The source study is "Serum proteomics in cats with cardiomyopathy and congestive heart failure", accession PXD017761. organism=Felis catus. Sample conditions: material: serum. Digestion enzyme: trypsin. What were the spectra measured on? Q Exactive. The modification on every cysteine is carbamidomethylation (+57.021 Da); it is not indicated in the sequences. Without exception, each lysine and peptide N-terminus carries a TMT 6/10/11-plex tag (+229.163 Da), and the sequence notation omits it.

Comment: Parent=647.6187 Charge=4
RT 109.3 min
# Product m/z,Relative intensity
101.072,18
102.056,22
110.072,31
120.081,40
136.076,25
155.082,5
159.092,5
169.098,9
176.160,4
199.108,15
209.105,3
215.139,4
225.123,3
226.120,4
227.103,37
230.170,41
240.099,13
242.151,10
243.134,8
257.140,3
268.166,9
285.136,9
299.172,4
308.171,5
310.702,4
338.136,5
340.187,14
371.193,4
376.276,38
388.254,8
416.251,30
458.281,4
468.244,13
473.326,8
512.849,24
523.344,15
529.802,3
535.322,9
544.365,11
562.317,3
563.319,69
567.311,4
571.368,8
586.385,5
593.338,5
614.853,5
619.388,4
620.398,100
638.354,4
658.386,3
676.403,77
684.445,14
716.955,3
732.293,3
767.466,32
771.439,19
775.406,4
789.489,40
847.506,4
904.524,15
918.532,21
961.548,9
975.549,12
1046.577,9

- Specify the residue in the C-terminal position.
  Lysine, K.

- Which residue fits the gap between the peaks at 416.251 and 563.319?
  The step is 147.068; phenylalanine (F) has residue mass 147.068 and matches it.

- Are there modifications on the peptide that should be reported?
  No, there is none to report.

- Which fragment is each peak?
  Imm-Q: 101.07
Imm-E: 102.06
Imm-H: 110.07
Imm-F: 120.08
Imm-W: 159.09
int. PE-28: 199.11
int. AH: 209.11
int. LE-28: 215.14
int. LE-18: 225.12
int. QP: 226.12
int. PE: 227.10
whole tag: 230.17
int. IQ: 242.15
int. LE: 243.13
int. HF-28: 257.14
int. HF: 285.14
int. QVA: 299.17
int. VAH: 308.17
y3(2+): 310.70
int. PEI: 340.19
int. LEQ: 371.19
y1: 376.28
a1: 388.25
b1: 416.25
int. LEQP: 468.24
y2: 523.34
a2: 535.32
b2: 563.32
int. PEIQV: 567.31
y8-17(2+): 593.34
y3: 620.40
int. PEIQVA: 638.35
y9(2+): 658.39
b3: 676.40
y4: 767.47
y11(2+): 771.44
b4: 789.49
y5: 904.52
b5: 918.53

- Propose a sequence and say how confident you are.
  - WFLLEQPEIQVAHFPFK	firm, 99%

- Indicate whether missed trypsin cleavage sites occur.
  No.